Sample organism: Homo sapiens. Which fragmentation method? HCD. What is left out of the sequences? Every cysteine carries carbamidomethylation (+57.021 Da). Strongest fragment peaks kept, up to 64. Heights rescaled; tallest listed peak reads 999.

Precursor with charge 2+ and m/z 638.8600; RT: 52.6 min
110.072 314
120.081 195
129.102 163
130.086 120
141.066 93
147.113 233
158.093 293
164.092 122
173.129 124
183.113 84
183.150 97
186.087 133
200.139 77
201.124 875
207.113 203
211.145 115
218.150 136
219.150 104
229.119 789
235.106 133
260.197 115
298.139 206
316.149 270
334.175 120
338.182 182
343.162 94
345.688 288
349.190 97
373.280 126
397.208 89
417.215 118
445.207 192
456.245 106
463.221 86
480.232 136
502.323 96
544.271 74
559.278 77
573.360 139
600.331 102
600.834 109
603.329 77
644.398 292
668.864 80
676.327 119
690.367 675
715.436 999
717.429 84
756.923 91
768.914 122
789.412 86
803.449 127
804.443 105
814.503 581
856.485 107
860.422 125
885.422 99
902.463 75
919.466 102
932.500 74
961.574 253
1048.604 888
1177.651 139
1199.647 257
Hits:
1. VESFVAAAEILK, 0.99
Elemental formula: C59H97N13O18; Share of listed intensity explained: 58%; Protein match: Phosphoribosyl pyrophosphate synthase-associated protein 1 (PRPSAP1, Q14558); Stretches of unproven order: none
Ion assignments: 147.113 y1 | 260.197 y2 | 373.280 y3 | 502.323 y4 | 573.360 y5 | 644.398 y6 | 715.436 y7 | 814.503 y8 | 961.574 y9 | 1048.604 y10 | 1177.651 y11 | 229.119 b2 | 316.149 b3 | 463.221 b4 | 129.102 y1-H2O | 130.086 y1-NH3 | 298.139 b3-H2O | 445.207 b4-H2O | 544.271 b5-H2O | 201.124 a2 | 207.113 SF-CO internal | 235.106 SF internal | 334.175 SFV internal | 343.162 AAAE internal | 120.081 F immonium